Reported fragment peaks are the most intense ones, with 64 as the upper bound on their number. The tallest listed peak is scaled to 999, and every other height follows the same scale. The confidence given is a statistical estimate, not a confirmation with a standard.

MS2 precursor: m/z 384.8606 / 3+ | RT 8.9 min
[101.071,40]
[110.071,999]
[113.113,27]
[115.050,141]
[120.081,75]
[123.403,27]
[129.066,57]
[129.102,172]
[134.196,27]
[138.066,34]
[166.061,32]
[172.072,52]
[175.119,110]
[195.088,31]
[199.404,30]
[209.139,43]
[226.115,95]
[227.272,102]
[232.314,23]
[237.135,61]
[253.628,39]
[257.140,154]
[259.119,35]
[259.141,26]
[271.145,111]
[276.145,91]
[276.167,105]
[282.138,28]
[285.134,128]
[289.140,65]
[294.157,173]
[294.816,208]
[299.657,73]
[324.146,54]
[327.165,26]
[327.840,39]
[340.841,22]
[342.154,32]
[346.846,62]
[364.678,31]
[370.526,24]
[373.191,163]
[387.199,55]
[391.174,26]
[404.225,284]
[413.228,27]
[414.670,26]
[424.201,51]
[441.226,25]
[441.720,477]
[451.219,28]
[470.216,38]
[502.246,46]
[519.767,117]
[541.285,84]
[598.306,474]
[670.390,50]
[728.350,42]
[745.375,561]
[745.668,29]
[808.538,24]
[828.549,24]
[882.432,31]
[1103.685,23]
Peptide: [Carbamyl]-AGVHFGHQTR
Confidence: probable, 85%
Elemental formula: C49H73N19O14; Mass error: +1.3 ppm; Bonds covered: 9 of 9; Precursor neutral mass: 1151.560 Da
Peak annotations:
  101.071 Q immonium
  110.071 H immonium
  115.050 b1
  120.081 F immonium
  172.072 b2
  175.119 y1
  195.088 internal GH
  209.139 internal VH-CO
  237.135 internal VH
  257.140 internal HF-CO
  259.141 y2-NH3
  276.167 y2
  285.134 internal HF
  294.157 internal GVH
  294.816 y7+++
  299.657 y5++
  327.840 y8+++
  342.154 internal HFG
  346.846 y9+++
  364.678 y6-NH3++
  373.191 y6++
  387.199 y3-NH3
  404.225 y3
  441.226 internal GVHF
  441.720 y7++
  470.216 internal FGHQ
  519.767 y9++
  541.285 y4
  598.306 y5
  728.350 y6-NH3
  745.375 y6
  882.432 y7

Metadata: Protease for the digest: trypsin. The spectra were recorded with HCD fragmentation.